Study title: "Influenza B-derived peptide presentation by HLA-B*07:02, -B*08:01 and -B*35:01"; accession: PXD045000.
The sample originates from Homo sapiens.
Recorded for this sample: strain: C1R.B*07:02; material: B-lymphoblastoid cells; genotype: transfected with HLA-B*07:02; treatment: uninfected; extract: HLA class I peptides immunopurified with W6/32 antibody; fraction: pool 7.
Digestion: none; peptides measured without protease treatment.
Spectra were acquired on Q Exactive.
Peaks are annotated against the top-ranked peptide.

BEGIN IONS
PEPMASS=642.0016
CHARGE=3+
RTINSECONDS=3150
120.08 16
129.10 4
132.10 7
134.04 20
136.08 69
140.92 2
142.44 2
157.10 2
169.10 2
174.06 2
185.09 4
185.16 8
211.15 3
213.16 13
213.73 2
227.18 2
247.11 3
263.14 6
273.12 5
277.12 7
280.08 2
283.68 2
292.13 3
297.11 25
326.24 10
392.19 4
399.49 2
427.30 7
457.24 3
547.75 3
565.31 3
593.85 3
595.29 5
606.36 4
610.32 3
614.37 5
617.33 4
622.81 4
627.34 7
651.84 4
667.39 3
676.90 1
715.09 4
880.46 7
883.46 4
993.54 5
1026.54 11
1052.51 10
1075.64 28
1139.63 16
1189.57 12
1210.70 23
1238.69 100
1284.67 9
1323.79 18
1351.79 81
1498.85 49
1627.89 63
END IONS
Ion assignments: 134.04 = y1, 297.11 = y2, 213.16 = b2, 326.24 = b3, 1075.64 = b9, 1351.79 = b11, 1498.85 = b12, 1627.89 = b13, 667.39 = b11-H2O++, 185.16 = a2, 1323.79 = a11, 227.18 = internal LL, 277.12 = internal FE, 292.13 = internal QY, 136.08 = imm(Y)
Suggested sequence: VLLLHSQRQYIFEYD
Estimated confidence: confident, 99%
PTMs: none | Elemental formula: C90H134N22O25 | Mass error: -3.2 ppm | Share of listed intensity explained: 55% | Bonds covered: 7 of 14 | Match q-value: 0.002 | From protein: Teneurin-3 (TENM3, Q9P273) | Precursor neutral mass: 1922.983 Da